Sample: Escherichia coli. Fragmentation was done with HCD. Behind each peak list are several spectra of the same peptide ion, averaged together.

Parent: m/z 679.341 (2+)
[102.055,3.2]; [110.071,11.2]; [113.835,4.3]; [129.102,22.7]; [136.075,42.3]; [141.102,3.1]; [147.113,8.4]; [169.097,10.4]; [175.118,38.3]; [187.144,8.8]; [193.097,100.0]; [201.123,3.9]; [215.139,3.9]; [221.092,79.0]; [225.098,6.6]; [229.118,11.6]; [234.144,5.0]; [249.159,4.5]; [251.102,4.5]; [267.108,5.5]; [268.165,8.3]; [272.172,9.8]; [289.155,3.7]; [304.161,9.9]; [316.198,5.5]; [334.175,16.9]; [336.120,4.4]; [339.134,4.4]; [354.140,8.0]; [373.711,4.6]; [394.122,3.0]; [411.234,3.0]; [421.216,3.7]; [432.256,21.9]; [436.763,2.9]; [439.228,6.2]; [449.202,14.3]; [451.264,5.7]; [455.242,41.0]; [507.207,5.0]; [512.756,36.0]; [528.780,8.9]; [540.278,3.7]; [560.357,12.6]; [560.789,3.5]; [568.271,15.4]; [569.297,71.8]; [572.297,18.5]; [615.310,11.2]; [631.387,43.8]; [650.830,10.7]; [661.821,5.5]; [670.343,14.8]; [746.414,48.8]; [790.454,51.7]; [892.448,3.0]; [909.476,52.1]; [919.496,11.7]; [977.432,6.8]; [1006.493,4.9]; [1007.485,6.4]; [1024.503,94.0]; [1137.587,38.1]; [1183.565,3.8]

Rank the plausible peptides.
  GYLDYDAKKER (99%)

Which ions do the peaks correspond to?
immonium E 102.055, immonium Y 136.075, y1 175.118, a2 193.097, internal LD-CO 201.123, b2 221.092, internal LD 229.118, y2 304.161, y5++ 316.198, b3 334.175, y6++ 373.711, internal DYD 394.122, y3 432.256, b4 449.202, y7++ 455.242, internal LDYD 507.207, y8++ 512.756, y9-NH3++ 560.789, y9++ 569.297, y5 631.387, y10++ 650.830, y6 746.414, y7-NH3 892.448, y7 909.476, y8-H2O 1006.493, y8-NH3 1007.485, y8 1024.503, y9 1137.587, b10 1183.565

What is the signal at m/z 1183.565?
The peak at m/z 1183.565 is b10: the first 10 residues (GYLDYDAKKE), charge 1+.